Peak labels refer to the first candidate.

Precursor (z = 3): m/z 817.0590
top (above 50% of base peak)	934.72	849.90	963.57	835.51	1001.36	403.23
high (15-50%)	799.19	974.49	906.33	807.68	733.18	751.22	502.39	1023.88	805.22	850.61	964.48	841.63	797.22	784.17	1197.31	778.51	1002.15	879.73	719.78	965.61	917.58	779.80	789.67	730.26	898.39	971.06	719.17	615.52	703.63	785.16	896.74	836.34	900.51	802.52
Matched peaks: 403.23 [y3 +NNR]; 502.39 [y4 +V]; 615.52 [y5 +L]; 778.51 [y6 +Y]; 835.51 [y7 +G]; 934.72 [y8 +V]; 849.90 [y15^2]; 906.33 [y16^2 +I]; 971.06 [y17^2 +E]; 751.22 [b6]; 898.39 [b7 +F]; 730.26 [b12^2]; 974.49 [b17^2]; 1023.88 [b18^2 +V]; 917.58 [y8-NH3]; 799.19 [b14-H2O^2]; 836.34 [y7 iso1]
Candidate: ETDYEIFEGLNFGVGYLVNNR
Chance of being right: 0.99
Modified residues: none | Calculated mass: 2448.1598 Da | Mass error: -1.9 ppm | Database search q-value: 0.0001

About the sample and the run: The study's record names Bathymodiolus thermophilus and Bathymodiolus azoricus. Experimental condition: material: gill tissue. For digestion, trypsin was used. Fragment tolerance: 0.5 m/z.